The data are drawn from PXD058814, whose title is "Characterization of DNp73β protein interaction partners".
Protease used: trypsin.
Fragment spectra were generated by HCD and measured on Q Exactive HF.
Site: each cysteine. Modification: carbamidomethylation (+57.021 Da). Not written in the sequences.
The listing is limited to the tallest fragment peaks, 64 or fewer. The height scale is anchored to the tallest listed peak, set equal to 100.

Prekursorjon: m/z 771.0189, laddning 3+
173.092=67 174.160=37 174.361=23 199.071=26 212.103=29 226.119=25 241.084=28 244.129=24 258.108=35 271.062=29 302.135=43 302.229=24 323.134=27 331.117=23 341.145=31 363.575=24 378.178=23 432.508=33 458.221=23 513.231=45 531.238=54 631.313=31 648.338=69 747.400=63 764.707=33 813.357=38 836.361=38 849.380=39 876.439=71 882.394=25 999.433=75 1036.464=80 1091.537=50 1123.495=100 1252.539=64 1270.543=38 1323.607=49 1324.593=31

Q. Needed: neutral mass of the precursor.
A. The expression (m/z − 1.00728) × 3 evaluates to 2310.035 Da.

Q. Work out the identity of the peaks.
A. {"648.34": "y5", "747.40": "y6", "876.44": "y7", "1036.46": "y8", "1123.50": "y9", "1252.54": "y10", "1323.61": "y11", "173.09": "b2", "302.14": "b3", "531.24": "b6", "631.31": "y5-17", "882.39": "y15-17^2+", "513.23": "b6-18", "258.11": "int EQ", "458.22": "int VEQT"}

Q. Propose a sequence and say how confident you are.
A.
1. ATEASAVEQTAESCEVQEMLK (99%)

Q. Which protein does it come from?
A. Cytospin-B (SPECC1, Q5M775), residues 565 to 585.